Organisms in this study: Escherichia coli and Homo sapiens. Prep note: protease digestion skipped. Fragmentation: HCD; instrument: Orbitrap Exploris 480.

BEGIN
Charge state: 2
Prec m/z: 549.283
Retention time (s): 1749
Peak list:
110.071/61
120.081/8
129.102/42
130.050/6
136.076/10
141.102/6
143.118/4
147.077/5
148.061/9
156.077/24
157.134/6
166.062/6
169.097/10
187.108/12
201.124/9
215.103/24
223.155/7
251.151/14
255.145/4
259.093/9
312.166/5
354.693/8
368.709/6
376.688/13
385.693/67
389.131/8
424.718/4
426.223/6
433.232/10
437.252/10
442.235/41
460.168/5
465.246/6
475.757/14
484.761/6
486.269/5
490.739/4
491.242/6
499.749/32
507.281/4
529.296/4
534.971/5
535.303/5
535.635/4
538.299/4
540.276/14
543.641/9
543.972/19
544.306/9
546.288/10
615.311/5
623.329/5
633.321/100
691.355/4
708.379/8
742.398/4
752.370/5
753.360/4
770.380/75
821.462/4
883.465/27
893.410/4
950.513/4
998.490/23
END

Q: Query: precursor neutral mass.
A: Neutral mass = 2 × (m/z − 1.00728) = 1096.551 Da.

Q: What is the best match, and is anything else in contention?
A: VDLHSRIEE
Estimated confidence: almost certain, 99%

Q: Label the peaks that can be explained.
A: {"Imm-H": 110.07, "y1-H2O": 130.05, "y1": 148.06, "a2": 187.11, "b2": 215.10, "internal-LH-CO": 223.16, "internal-LH": 251.15, "y2-H2O": 259.09, "b6 2+": 354.69, "y6-H2O 2+": 376.69, "y6 2+": 385.69, "y7-H2O 2+": 433.23, "a4": 437.25, "y7 2+": 442.24, "b4": 465.25, "b8 2+": 475.76, "internal-SRIE": 486.27, "y8-H2O 2+": 490.74, "y8-H2O 2+ 13C": 491.24, "y8 2+": 499.75, "precursor-H2O 2+": 540.28, "y4": 546.29, "y5-H2O": 615.31, "y5": 633.32, "b6-NH3": 691.36, "b6": 708.38, "y6-H2O": 752.37, "y6-NH3": 753.36, "y6": 770.38, "b7": 821.46, "y7": 883.47, "b8": 950.51, "y8": 998.49}

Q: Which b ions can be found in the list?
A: b2, b4, b6, b7 and b8.